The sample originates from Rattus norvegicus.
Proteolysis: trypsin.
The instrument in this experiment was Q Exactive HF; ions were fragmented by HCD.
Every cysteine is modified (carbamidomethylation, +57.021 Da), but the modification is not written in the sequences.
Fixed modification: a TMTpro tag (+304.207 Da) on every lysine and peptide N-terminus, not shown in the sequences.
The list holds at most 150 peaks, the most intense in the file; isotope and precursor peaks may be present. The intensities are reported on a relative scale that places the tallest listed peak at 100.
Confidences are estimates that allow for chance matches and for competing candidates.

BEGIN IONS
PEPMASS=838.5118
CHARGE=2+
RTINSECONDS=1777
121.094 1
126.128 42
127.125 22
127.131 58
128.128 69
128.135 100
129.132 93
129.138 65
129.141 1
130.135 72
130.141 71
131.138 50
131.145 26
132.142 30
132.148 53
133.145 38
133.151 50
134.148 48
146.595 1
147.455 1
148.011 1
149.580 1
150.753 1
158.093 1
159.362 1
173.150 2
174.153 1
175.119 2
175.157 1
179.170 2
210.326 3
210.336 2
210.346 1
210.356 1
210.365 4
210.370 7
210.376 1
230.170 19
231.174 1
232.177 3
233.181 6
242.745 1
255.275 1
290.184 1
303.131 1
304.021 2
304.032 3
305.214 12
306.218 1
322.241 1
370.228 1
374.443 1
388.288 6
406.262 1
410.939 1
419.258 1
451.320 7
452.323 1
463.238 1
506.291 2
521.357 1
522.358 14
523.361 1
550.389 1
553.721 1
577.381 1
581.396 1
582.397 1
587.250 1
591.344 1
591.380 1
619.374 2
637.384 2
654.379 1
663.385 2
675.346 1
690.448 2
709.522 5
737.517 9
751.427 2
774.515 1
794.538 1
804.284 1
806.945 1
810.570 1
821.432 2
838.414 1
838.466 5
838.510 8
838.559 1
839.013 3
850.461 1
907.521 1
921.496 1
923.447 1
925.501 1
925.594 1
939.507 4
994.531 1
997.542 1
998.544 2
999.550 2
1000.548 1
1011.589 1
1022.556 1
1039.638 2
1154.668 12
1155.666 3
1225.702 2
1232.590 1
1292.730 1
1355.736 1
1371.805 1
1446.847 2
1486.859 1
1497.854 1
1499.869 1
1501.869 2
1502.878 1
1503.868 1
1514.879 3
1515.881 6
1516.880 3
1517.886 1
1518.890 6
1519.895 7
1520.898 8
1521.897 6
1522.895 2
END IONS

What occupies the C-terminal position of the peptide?
Lysine, written K.

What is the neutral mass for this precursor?
1675.009 Da, the result of (m/z minus 1.00728) times 2.

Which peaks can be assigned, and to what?
451.32 y(1) | 522.36 y(2) | 637.38 y(3) | 751.43 y(4) | 939.51 y(6) | 737.52 b(1) | 925.59 b(3) | 1039.64 b(4) | 1154.67 b(5) | 1225.70 b(6) | 619.37 y(3)-H2O | 821.43 y(5)-NH3 | 921.50 y(6)-H2O | 709.52 a(1) | 810.57 a(2) | 838.51 parent^2+ | 303.13 int(TSN) | 305.21 cleaved tag | 126.13 reporter ion | 127.13 reporter ion | 127.13 reporter ion | 128.13 reporter ion | 128.14 reporter ion | 129.13 reporter ion | 129.14 reporter ion | 129.14 reporter ion | 130.14 reporter ion | 130.14 reporter ion | 131.14 reporter ion | 131.15 reporter ion | 132.14 reporter ion | 132.15 reporter ion | 133.15 reporter ion | 133.15 reporter ion | 134.15 reporter ion | 306.22 cleaved tag isotope | 452.32 y(1) isotope | 523.36 y(2) isotope | 839.01 parent^2+ isotope | 1155.67 b(5) isotope

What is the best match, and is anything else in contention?
- KTSNDAK | 95%